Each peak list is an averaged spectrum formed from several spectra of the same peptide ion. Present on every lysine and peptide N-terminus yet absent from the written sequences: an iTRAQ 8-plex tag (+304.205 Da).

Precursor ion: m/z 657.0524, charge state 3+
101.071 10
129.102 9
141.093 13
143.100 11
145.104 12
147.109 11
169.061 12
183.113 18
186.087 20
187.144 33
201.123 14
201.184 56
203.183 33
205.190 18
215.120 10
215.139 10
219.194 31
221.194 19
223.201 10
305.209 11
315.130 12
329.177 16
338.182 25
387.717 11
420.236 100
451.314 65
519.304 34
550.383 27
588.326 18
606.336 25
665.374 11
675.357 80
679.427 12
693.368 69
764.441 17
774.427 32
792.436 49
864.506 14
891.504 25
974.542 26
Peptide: DVSSVVTIGQEVK
P(correct): 99%
Other possibilities: none
PTMs: only the fixed ones; Molecular formula: C72[13C]14H149N21[15N]2O28; Bond coverage: 10 of 12; Protein's organism: Arabidopsis thaliana
Labelled peaks: 101.07 [immonium Q], 183.11 [int(VT-18)], 186.09 [int(GQ)], 187.14 [int(TI-28)], 201.12 [int(VT)], 215.14 [int(TI)], 305.21 [tag ion], 315.13 [int(GQE)], 420.24 [b1], 451.31 [y1], 519.30 [b2], 550.38 [y2], 588.33 [b3-18], 606.34 [b3], 665.37 [a4], 675.36 [b4-18], 679.43 [y3], 693.37 [b4], 764.44 [a5], 774.43 [b5-18], 792.44 [b5], 864.51 [y5], 891.50 [b6], 974.54 [b7-18]

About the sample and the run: Organism(s): Arabidopsis thaliana. Fragmentation = HCD.